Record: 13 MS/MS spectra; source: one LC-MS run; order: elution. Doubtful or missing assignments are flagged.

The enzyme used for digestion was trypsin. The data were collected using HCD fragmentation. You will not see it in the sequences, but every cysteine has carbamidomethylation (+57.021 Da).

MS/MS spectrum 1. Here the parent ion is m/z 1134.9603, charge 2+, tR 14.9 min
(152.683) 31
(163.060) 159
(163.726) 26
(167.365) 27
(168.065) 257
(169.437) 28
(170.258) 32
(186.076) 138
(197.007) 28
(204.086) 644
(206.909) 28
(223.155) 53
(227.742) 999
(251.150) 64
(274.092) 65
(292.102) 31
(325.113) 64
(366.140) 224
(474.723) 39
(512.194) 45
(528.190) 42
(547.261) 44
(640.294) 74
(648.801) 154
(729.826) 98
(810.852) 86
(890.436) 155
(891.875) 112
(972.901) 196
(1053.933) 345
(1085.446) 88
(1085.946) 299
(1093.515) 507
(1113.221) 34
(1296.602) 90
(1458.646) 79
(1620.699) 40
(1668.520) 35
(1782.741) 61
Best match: no peptide assigned

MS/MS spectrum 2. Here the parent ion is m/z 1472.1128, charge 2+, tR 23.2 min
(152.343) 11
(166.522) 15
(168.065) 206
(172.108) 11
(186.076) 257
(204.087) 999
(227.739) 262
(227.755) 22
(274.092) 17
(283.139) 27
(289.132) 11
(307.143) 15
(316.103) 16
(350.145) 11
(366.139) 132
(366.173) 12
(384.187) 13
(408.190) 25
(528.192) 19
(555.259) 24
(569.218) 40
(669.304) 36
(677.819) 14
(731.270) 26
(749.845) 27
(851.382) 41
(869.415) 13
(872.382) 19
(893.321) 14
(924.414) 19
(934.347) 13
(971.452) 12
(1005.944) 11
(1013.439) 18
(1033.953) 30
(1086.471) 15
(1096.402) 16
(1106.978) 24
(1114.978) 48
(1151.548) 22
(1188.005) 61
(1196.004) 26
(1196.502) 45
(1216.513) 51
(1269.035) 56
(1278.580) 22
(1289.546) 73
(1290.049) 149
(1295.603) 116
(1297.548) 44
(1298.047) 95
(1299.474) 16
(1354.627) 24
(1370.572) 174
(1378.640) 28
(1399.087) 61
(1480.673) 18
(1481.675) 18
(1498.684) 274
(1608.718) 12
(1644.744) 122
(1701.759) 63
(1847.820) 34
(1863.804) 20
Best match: GSPGQTVNFTCK with an N-glycan of about 1648 Da, composition not settled
P(correct): 0.90
Lower-ranked matches: nothing close
Marked peaks: {"168.07": "HexNAc-2H2O", "186.08": "HexNAc-H2O", "204.09": "HexNAc", "283.14": "internal-PGQ", "289.13": "y2-H2O+", "307.14": "y2+", "366.14": "HexHexNAc", "384.19": "internal-PGQT", "408.19": "y3+", "528.19": "Hex2HexNAc", "555.26": "y4+", "669.30": "y5+", "749.85": "Y1++", "851.38": "Y2++", "869.42": "y7+", "924.41": "Y2+Fuc++", "971.45": "b10-H2O+", "1013.44": "Y4++", "1151.55": "y10+", "1295.60": "Y0+", "1498.68": "Y1+", "1644.74": "Y1+Fuc+", "1701.76": "Y2+", "1847.82": "Y2+Fuc+", "1863.80": "Y3+"}

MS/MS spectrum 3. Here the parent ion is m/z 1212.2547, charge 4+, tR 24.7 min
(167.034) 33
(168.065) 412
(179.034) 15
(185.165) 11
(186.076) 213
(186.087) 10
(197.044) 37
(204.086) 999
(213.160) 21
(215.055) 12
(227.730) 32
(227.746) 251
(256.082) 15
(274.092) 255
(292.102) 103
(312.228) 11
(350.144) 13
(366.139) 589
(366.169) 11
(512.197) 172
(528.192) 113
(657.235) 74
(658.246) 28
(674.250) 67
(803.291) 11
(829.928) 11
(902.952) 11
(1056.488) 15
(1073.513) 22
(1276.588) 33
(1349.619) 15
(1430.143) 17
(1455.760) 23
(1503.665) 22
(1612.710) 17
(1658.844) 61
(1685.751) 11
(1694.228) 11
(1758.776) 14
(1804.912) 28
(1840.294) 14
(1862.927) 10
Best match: VLVAPPSEEANTTK with an N-glycan of about 3389 Da, composition not settled, taking the precursor as the M+1 isotope peak
P(correct): 0.90
Lower-ranked matches: nothing close
Marked peaks: {"168.07": "HexNAc-2H2O", "185.17": "a2+", "186.08": "HexNAc-H2O", "186.09": "internal-AN", "204.09": "HexNAc", "213.16": "b2+", "274.09": "NeuAc-H2O", "292.10": "NeuAc", "312.23": "b3+", "366.14": "HexHexNAc", "512.20": "HexHexNAcFuc", "528.19": "Hex2HexNAc", "657.24": "HexHexNAcNeuAc", "829.93": "Y1++", "902.95": "Y1+Fuc++", "1056.49": "y10-NH3+", "1073.51": "y10+", "1455.76": "Y0+", "1658.84": "Y1+", "1804.91": "Y1+Fuc+"}

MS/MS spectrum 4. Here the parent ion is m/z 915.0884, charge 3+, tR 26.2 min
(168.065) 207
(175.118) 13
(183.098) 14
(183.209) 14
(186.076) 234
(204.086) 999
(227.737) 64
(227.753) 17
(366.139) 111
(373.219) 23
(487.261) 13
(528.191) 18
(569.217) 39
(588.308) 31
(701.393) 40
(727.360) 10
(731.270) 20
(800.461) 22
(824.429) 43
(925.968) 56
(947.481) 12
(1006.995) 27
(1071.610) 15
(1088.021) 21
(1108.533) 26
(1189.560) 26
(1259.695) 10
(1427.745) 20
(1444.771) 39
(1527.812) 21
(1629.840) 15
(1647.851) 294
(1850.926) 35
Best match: AN(+1298.48)STGTLVITNPTR
P(correct): 0.90
Lower-ranked matches: nothing close
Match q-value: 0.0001
Marked peaks: {"168.07": "HexNAc-2H2O", "175.12": "y1+", "186.08": "HexNAc-H2O", "204.09": "HexNAc", "366.14": "HexHexNAc", "373.22": "y3+", "487.26": "y4+", "528.19": "Hex2HexNAc", "588.31": "y5+", "701.39": "y6+", "727.36": "b8-NH3+", "800.46": "y7+", "824.43": "Y1++", "925.97": "Y2++", "1007.00": "Y3++", "1071.61": "y10+", "1088.02": "Y4++", "1259.70": "y12+", "1444.77": "Y0+", "1647.85": "Y1+", "1850.93": "Y2+"}

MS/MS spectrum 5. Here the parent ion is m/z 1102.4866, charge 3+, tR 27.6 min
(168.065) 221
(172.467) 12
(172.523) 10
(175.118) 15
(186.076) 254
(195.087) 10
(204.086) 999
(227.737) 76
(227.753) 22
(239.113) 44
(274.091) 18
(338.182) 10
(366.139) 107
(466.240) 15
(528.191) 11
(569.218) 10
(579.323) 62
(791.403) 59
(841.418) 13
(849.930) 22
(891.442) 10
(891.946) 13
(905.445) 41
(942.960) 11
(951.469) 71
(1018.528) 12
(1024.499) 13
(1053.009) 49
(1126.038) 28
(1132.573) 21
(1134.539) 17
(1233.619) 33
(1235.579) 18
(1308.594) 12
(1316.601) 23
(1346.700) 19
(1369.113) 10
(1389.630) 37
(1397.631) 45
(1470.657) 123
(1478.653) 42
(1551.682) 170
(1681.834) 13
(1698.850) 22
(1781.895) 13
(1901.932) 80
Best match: THN(+1606.59)LTNLNPDLQYR
P(correct): 0.90
Lower-ranked matches: nothing close
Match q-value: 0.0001
Marked peaks: {"168.07": "HexNAc-2H2O", "175.12": "y1+", "186.08": "HexNAc-H2O", "204.09": "HexNAc", "239.11": "b2+", "338.18": "y2+", "366.14": "HexHexNAc", "466.24": "b4+", "528.19": "Hex2HexNAc", "579.32": "y4+", "791.40": "y6+", "849.93": "Y0++", "905.45": "y7+", "951.47": "Y1++", "1018.53": "y8+", "1024.50": "Y1+Fuc++", "1053.01": "Y2++", "1126.04": "Y2+Fuc++", "1132.57": "y9+", "1233.62": "b11+", "1346.70": "y11+", "1698.85": "Y0+", "1901.93": "Y1+"}

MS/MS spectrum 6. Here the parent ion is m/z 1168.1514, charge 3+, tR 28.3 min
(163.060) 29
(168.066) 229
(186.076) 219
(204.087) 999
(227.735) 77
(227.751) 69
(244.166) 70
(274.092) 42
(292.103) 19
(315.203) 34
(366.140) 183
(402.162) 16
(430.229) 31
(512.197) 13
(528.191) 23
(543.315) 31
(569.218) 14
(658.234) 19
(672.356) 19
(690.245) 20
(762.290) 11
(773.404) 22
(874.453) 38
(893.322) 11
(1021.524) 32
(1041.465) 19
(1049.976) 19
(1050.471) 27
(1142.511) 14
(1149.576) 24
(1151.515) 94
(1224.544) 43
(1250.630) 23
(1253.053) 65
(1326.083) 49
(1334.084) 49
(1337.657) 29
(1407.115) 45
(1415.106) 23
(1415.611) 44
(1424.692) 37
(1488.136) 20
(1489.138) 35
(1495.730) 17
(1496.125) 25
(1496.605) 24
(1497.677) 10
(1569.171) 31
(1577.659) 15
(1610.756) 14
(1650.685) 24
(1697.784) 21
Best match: GTNESDASSTQFTTEIDAPK with an N-glycan of about 1403 Da, composition not settled
P(correct): 0.90
Lower-ranked matches: nothing close
Marked peaks: {"168.07": "HexNAc-2H2O", "186.08": "HexNAc-H2O", "204.09": "HexNAc", "244.17": "y2+", "315.20": "y3+", "366.14": "HexHexNAc", "402.16": "b4+", "430.23": "y4+", "512.20": "HexHexNAcFuc", "528.19": "Hex2HexNAc", "543.32": "y5+", "658.23": "b7-NH3+", "672.36": "y6+", "762.29": "b8+", "773.40": "y7+", "874.45": "y8+", "1021.52": "y9+", "1049.98": "Y0++", "1050.47": "Y0++ 13C", "1149.58": "y10+", "1151.52": "Y1++", "1224.54": "Y1+Fuc++", "1250.63": "y11+", "1253.05": "Y2++", "1326.08": "Y2+Fuc++", "1334.08": "Y3++", "1337.66": "y12+", "1415.11": "Y4++", "1415.61": "Y4++ 13C", "1424.69": "y13+", "1495.73": "y14+", "1496.13": "Y5++", "1610.76": "y15+", "1697.78": "y16+"}

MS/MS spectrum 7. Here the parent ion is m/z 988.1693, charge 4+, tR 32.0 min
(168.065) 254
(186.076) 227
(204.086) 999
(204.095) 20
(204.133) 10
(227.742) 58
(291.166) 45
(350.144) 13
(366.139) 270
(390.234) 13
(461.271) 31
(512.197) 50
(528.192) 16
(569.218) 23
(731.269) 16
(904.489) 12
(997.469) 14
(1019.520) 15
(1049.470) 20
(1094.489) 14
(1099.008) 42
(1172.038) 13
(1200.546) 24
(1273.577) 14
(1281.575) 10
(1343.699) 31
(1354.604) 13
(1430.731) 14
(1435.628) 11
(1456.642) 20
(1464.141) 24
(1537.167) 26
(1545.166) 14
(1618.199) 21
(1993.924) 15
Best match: TNSTCSPNLDACLVAVSGK plus an N-glycan near 1956 Da; its composition is open
P(correct): 0.90
Lower-ranked matches: nothing close
Marked peaks: {"168.07": "HexNAc-2H2O", "186.08": "HexNAc-H2O", "204.09": "HexNAc", "204.13": "y2+", "291.17": "y3+", "366.14": "HexHexNAc", "390.23": "y4+", "461.27": "y5+", "512.20": "HexHexNAcFuc", "528.19": "Hex2HexNAc", "731.27": "b7-NH3+", "904.49": "y9+", "997.47": "Y0++", "1019.52": "y10+", "1099.01": "Y1++", "1172.04": "Y1+Fuc++", "1200.55": "Y2++", "1273.58": "Y2+Fuc++", "1281.58": "Y3++", "1343.70": "y13+", "1430.73": "y14+", "1993.92": "Y0+"}

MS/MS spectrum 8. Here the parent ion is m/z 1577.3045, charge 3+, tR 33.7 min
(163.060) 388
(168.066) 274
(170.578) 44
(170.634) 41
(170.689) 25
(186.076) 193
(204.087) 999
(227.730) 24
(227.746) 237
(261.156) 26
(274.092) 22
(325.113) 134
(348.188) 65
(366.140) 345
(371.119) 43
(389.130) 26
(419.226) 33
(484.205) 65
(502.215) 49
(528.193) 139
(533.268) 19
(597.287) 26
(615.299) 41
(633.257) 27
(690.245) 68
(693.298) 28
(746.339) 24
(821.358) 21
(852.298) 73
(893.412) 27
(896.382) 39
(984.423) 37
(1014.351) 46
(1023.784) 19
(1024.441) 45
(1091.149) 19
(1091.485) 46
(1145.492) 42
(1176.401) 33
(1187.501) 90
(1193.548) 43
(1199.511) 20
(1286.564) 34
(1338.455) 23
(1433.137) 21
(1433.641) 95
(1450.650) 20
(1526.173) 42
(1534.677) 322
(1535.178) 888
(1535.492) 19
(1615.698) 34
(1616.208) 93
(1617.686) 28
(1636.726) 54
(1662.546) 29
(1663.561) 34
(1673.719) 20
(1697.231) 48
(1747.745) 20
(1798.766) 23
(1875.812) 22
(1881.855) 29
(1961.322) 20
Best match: IDGDTIMFSNVQESSSAVYQCN(+1864.63)ASNK
P(correct): 0.90
Lower-ranked matches: nothing close
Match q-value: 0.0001
Marked peaks: {"168.07": "HexNAc-2H2O", "186.08": "HexNAc-H2O", "204.09": "HexNAc", "261.16": "y2+", "348.19": "y3+", "366.14": "HexHexNAc", "389.13": "internal-DGDT", "419.23": "y4+", "484.21": "b5-H2O+", "502.22": "b5+", "528.19": "Hex2HexNAc", "533.27": "y5+", "597.29": "b6-H2O+", "615.30": "b6+", "693.30": "y6+", "746.34": "b7+", "821.36": "y7+", "893.41": "b8+", "984.42": "y8+", "1091.15": "Y2+++", "1091.49": "Y2+++ 13C", "1193.55": "b11+", "1433.14": "Y0++", "1450.65": "b13+", "1534.68": "Y1++", "1535.18": "Y1++ 13C", "1881.86": "b18+"}

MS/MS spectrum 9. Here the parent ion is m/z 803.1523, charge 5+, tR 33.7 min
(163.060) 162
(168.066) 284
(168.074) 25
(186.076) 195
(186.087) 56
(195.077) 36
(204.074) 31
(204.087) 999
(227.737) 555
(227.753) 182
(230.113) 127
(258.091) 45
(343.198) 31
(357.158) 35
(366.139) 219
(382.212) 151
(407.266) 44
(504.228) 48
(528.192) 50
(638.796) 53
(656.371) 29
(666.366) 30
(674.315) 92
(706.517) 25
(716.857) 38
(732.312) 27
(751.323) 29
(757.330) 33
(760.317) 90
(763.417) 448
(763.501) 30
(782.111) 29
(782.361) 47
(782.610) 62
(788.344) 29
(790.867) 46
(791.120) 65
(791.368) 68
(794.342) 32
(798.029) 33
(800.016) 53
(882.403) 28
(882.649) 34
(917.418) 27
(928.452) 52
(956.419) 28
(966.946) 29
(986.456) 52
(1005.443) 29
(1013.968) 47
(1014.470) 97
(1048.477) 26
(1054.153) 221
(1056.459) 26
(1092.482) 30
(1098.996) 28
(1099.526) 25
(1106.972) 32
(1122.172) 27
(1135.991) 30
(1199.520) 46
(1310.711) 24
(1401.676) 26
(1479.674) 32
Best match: TQLGN(+1054.37)CSGIGDPTHYGYSTGQPCVFIK
P(correct): 0.90
Lower-ranked matches: nothing close
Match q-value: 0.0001
Marked peaks: {"168.07": "HexNAc-2H2O", "186.08": "HexNAc-H2O", "186.09": "internal-GQ", "204.09": "HexNAc", "230.11": "b2+", "258.09": "internal-PC", "343.20": "b3+", "357.16": "internal-PCV", "366.14": "HexHexNAc", "382.21": "y6++", "407.27": "y3+", "504.23": "internal-PCVF", "528.19": "Hex2HexNAc", "666.37": "y5+", "763.42": "y6+", "790.87": "Y1++++", "791.12": "Y1++++ 13C", "791.37": "Y1++++ 13C2", "986.46": "Y0+++", "1005.44": "b19++", "1013.97": "y18++", "1014.47": "y18++ 13C", "1054.15": "Y1+++"}

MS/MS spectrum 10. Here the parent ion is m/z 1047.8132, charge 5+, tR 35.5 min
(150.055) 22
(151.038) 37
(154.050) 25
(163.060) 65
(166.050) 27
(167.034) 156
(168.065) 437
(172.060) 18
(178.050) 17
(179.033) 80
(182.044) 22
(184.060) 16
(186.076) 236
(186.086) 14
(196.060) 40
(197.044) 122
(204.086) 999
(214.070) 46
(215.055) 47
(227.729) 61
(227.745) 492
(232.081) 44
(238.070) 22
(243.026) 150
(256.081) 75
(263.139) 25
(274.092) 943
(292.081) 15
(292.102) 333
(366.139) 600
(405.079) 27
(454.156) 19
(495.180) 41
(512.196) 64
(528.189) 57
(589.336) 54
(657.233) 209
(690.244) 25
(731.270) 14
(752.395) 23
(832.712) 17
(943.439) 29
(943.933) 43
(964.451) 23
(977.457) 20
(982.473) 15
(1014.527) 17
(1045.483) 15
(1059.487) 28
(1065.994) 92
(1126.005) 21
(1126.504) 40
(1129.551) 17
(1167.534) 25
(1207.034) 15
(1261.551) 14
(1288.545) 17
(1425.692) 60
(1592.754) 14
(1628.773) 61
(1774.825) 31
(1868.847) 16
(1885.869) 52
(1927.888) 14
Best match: NESLETYPLTMK, glycosylated (about 3809 Da of glycan, composition uncertain)
P(correct): 0.90
Lower-ranked matches: nothing close
Marked peaks: {"168.07": "HexNAc-2H2O", "186.08": "HexNAc-H2O", "204.09": "HexNAc", "274.09": "NeuAc-H2O", "292.10": "NeuAc", "366.14": "HexHexNAc", "512.20": "HexHexNAcFuc", "528.19": "Hex2HexNAc", "589.34": "y5+", "657.23": "HexHexNAcNeuAc", "752.40": "y6+", "982.47": "y8+", "1425.69": "Y0+", "1628.77": "Y1+", "1774.83": "Y1+Fuc+"}

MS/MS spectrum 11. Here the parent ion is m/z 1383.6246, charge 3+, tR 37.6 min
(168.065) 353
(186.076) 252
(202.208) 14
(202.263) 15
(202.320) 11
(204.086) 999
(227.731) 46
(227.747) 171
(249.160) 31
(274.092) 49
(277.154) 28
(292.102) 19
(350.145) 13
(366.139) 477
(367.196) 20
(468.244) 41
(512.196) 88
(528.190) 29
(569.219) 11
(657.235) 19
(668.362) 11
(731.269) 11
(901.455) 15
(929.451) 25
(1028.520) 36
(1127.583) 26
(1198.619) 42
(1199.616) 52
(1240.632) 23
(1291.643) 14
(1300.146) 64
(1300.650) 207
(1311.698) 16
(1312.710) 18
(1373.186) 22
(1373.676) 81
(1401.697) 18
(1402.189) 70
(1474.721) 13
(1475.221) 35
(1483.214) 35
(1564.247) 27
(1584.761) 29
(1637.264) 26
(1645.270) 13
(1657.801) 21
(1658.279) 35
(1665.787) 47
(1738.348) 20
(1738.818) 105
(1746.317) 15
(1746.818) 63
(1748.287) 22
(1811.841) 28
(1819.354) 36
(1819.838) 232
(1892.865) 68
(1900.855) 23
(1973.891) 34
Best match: YIITWDHVVALSNESTVTGYK with an N-glycan of about 1753 Da, composition not settled
P(correct): 0.90
Lower-ranked matches: nothing close
Marked peaks: {"168.07": "HexNAc-2H2O", "186.08": "HexNAc-H2O", "204.09": "HexNAc", "249.16": "a2+", "277.15": "b2+", "366.14": "HexHexNAc", "367.20": "y3+", "468.24": "y4+", "512.20": "HexHexNAcFuc", "528.19": "Hex2HexNAc", "668.36": "y6+", "901.46": "a7+", "929.45": "b7+", "1028.52": "b8+", "1127.58": "b9+", "1198.62": "b10+", "1199.62": "b10+ 13C", "1300.15": "Y1++", "1311.70": "b11+", "1312.71": "b11+ 13C", "1373.19": "Y1+Fuc++", "1401.70": "Y2++", "1474.72": "Y2+Fuc++", "1475.22": "Y2+Fuc++ 13C"}

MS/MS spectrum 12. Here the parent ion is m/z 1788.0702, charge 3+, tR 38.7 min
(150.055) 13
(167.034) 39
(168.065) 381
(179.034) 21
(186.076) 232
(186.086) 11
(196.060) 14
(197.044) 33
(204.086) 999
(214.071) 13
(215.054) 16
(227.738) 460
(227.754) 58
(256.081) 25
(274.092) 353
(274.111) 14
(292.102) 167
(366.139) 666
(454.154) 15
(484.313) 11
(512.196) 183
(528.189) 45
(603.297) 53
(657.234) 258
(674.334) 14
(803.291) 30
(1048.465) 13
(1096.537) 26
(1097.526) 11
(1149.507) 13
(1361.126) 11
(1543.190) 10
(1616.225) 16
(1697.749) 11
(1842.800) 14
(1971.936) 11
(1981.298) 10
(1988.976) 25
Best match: AVISLLN(+3372.19)ETMNEAPEETK selected as M+1
P(correct): 0.90
Lower-ranked matches: nothing close
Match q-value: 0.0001
Marked peaks: {"168.07": "HexNAc-2H2O", "186.08": "HexNAc-H2O", "204.09": "HexNAc", "274.09": "NeuAc-H2O", "292.10": "NeuAc", "366.14": "HexHexNAc", "484.31": "b5+", "512.20": "HexHexNAcFuc", "528.19": "Hex2HexNAc", "603.30": "y5+", "657.23": "HexHexNAcNeuAc", "674.33": "y6+", "1048.47": "y9+", "1096.54": "Y1++", "1149.51": "y10+", "1988.98": "Y0+"}

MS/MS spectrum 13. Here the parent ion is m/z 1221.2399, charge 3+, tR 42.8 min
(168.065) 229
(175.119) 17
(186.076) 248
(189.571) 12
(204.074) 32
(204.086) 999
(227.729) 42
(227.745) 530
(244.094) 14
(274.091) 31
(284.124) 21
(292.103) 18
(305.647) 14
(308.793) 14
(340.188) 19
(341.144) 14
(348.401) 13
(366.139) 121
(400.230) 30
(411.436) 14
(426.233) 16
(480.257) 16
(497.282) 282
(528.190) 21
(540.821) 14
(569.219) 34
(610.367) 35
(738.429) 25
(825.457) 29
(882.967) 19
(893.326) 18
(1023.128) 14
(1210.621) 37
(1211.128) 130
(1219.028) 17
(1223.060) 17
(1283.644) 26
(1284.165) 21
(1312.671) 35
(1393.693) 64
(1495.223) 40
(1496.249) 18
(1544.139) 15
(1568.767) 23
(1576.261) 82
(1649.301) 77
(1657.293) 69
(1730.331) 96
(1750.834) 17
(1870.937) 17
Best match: IGPGEPLELLCNVSGALPPAGR plus an N-glycan near 1445 Da; its composition is open
P(correct): 0.90
Lower-ranked matches: nothing close
Marked peaks: {"168.07": "HexNAc-2H2O", "175.12": "y1+", "186.08": "HexNAc-H2O", "204.09": "HexNAc", "284.12": "internal-PGE", "340.19": "internal-EPL", "341.14": "internal-GPGE", "366.14": "HexHexNAc", "400.23": "y4+", "480.26": "y5-NH3+", "497.28": "y5+", "528.19": "Hex2HexNAc", "610.37": "y6+", "738.43": "y8+", "825.46": "y9+", "1210.62": "Y1++", "1283.64": "Y1+Fuc++"}